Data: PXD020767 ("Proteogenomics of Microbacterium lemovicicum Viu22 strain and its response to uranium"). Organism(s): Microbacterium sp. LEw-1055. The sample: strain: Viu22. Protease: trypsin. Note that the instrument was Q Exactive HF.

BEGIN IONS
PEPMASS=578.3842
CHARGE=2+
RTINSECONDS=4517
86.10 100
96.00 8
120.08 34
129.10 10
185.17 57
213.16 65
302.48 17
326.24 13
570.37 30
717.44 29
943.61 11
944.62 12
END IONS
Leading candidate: IVLIFPLKGR [90%]
Molecular formula: C57H98N14O11 | Theoretical neutral mass: 1154.7540 Da | Precursor mass error: -0.1 ppm | Backbone bonds with an ion: 4 of 9 | Observed mass: 1154.754 Da | Residues whose order the peaks leave open: I1-V2, P6-R10
Fragment matches: 86.10 -> immonium L/I, 213.16 -> b(2), 185.17 -> a(2), 120.08 -> immonium F, 570.37 -> y(5), 717.44 -> y(6), 326.24 -> b(3), 944.62 -> y(8) 13C, 943.61 -> y(8)